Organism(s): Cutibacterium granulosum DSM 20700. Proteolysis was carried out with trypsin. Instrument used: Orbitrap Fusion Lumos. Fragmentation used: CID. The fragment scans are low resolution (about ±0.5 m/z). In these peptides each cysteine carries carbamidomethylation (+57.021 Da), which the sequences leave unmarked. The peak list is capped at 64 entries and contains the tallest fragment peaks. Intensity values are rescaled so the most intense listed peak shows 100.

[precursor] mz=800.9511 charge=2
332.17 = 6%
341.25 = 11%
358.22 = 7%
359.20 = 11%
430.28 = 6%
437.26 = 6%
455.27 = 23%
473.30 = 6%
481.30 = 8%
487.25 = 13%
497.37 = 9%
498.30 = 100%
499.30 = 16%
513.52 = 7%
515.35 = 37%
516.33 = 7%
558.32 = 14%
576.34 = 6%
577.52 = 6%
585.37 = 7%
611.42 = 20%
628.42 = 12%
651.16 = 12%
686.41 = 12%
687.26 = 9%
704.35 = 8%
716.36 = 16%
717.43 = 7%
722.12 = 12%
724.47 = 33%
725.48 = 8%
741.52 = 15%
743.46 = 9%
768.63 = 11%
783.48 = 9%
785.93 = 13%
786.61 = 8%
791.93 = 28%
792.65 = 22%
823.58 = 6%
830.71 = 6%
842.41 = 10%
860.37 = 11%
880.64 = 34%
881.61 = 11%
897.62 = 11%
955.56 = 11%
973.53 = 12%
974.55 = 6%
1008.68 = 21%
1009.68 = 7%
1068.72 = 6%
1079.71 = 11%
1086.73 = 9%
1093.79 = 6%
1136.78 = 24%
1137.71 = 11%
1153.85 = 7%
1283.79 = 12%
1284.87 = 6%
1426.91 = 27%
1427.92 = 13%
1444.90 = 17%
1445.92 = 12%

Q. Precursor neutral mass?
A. 1599.888 Da, which is the difference m/z − 1.00728 multiplied by 2.

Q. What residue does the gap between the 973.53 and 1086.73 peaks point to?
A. With a residue mass of 113.08, leucine or isoleucine (L/I) matches the gap of 113.20.

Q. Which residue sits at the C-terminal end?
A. Arginine [R].

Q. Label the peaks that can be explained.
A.
515.35	y4
628.42	y5
741.52	y6
897.62	y8
513.52	y9++
1153.85	y11
577.52	y11++
651.16	y12++
722.12	y14++
576.34	b7
704.35	b8
860.37	b10
973.53	b11
1086.73	b12
1426.91	b15
497.37	y4-H2O
498.30	y4-NH3
611.42	y5-NH3
724.47	y6-NH3
823.58	y7-NH3
880.64	y8-NH3
1008.68	y9-NH3
1079.71	y10-NH3
1136.78	y11-NH3
1283.79	y12-NH3
430.28	b5-H2O
487.25	b6-H2O
558.32	b7-H2O
743.46	b9-H2O
842.41	b10-H2O
955.56	b11-H2O
1068.72	b12-H2O
686.41	b8-H2O or y13++
791.93	precursor-H2O++
499.30	y4-NH3 M+1
516.33	y4 M+1
725.48	y6-NH3 M+1
881.61	y8-NH3 M+1
974.55	b11 M+1
1009.68	y9-NH3 M+1
1137.71	y11-NH3 M+1
1284.87	y12-NH3 M+1
1427.92	b15 M+1

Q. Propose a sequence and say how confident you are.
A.
1. SAAAFGAQGVLIPSRR (0.99)

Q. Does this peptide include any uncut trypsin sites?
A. n = 1; after R15.

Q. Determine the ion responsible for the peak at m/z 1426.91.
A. The annotation at m/z 1426.91 is b15, which stands for the first 15 residues (SAAAFGAQGVLIPSR), charge 1+.

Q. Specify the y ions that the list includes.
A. y4, y5, y6, y8, y9, y11, y12 and y14.

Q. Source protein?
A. rRNA methyltransferase (H641_04688, U1GJE2), residues 183 to 198 (not unique: other genes encoding it, 1).